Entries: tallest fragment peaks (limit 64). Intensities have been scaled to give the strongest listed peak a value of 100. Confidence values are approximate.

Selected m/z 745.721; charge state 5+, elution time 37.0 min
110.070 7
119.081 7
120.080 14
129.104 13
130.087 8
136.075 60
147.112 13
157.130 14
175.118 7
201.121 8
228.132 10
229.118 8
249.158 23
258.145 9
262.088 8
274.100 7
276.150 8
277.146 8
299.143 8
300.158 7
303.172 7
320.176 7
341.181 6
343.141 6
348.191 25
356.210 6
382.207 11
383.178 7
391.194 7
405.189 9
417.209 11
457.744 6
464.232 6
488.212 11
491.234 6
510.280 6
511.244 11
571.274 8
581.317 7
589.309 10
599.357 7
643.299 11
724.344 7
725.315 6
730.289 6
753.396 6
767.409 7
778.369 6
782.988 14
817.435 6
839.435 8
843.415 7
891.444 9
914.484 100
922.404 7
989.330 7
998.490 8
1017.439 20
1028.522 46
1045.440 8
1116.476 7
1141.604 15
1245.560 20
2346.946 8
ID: TC[Carbamidomethyl]PGNLVYLESGSPC[Carbamidomethyl]MDTC[Carbamidomethyl]SHLEVSSLC[Carbamidomethyl]EEHR, 0.90
Chemical formula: C151H238N44O56S5
Calculated mass: 3723.5732 Da
Matched intensity: 25%
Bond coverage: 8 of 31
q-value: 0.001
Taxon: Homo sapiens
Stretches of unproven order: T1-C2, P3-S13, P14-C15, M16-D17, T18-L22, E23-V24, S25-L27, C28-H31
Assignments:
110.070 7 imm H
119.081 7 ?
120.080 14 ?
129.104 13 ?
130.087 8 ?
136.075 60 imm Y
147.112 13 ?
157.130 14 ?
175.118 7 y1
201.121 8 ?
228.132 10 ?
229.118 8 ?
249.158 23 ?
258.145 9 ?
262.088 8 b2
274.100 7 internal ESG
276.150 8 ?
277.146 8 ?
299.143 8 ?
300.158 7 ?
303.172 7 ?
320.176 7 ?
341.181 6 ?
343.141 6 ?
348.191 25 ?
356.210 6 ?
382.207 11 internal PGNL
383.178 7 ?
391.194 7 ?
405.189 9 ?
417.209 11 ?
457.744 6 ?
464.232 6 ?
488.212 11 ?
491.234 6 ?
510.280 6 ?
511.244 11 ?
571.274 8 ?
581.317 7 ?
589.309 10 ?
599.357 7 ?
643.299 11 ?
724.344 7 b7-H2O
725.315 6 ?
730.289 6 y5
753.396 6 ?
767.409 7 ?
778.369 6 ?
782.988 14 y19³⁺
817.435 6 ?
839.435 8 ?
843.415 7 ?
891.444 9 ?
914.484 100 ?
922.404 7 y15²⁺
989.330 7 ?
998.490 8 ?
1017.439 20 y8
1028.522 46 ?
1045.440 8 y17²⁺
1116.476 7 ?
1141.604 15 ?
1245.560 20 y10
2346.946 8 y19

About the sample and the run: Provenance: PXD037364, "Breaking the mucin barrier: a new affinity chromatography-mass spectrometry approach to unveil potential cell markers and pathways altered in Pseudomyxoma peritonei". Species listed for the study: Homo sapiens and Trypanosoma cruzi cruzi. Proteolysis was carried out with trypsin. MS instrument: TripleTOF 6600.